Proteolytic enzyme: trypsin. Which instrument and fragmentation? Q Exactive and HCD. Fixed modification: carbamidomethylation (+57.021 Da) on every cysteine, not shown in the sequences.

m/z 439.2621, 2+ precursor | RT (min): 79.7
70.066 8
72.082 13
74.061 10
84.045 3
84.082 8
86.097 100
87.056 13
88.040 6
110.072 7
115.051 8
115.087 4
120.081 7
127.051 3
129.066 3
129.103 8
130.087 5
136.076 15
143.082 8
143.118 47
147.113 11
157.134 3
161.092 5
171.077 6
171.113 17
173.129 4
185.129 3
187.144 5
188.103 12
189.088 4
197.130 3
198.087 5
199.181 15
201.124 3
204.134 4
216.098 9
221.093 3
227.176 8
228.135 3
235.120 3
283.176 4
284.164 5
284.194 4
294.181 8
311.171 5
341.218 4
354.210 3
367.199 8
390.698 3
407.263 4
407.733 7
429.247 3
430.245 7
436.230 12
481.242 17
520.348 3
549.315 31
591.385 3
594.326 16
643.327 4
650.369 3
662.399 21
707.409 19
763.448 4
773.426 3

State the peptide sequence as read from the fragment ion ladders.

The precursor is at m/z 439.2621, its charge is 2+, and its neutral mass is 876.510 Da.

Start at 19.018 (water plus a proton) and follow the y series from the C-terminus:
y1 147.113: +128.095 = K
y2 204.134: +57.021 = G
y3 367.199: +163.065 = Y
y4 481.242: +114.043 = N
y5 594.326: +113.084 = L/I
y6 707.409: +113.083 = L/I
MH+ exceeds the last y ion by 170.11, corresponding to perhaps A + V, or G + L/I (order unknown)

b ions: N-terminus first, starting mass one proton (1.007):
b2 171.113: +170.106 = perhaps A + V, or G + L/I (order unknown)
b3 284.194: +113.081 = L/I

These singly charged ions give only part of the sequence: <gap 170.106>LLNYGK. Read L as L or I.

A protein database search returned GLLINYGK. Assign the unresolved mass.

170.106 Da is GL, whose residues add up to 170.106.
Total: 876.507 Da calculated, 876.510 Da from the precursor.

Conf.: 99%
Fragment annotation: [(86.097, "imm(L/I)"), (143.118, "a2"), (707.409, "y6"), (481.242, "y4"), (171.113, "b2"), (594.326, "y5"), (199.181, "internal LL-CO"), (136.076, "imm(Y)"), (87.056, "imm(N)"), (147.113, "y1"), (84.082, "imm(K-NH3)"), (367.199, "y3"), (227.176, "internal LL"), (129.103, "y1-H2O"), (130.087, "y1-NH3"), (284.194, "b3"), (204.134, "y2"), (341.218, "internal LIN"), (221.093, "internal YG"), (228.135, "internal IN"), (354.210, "y6++")]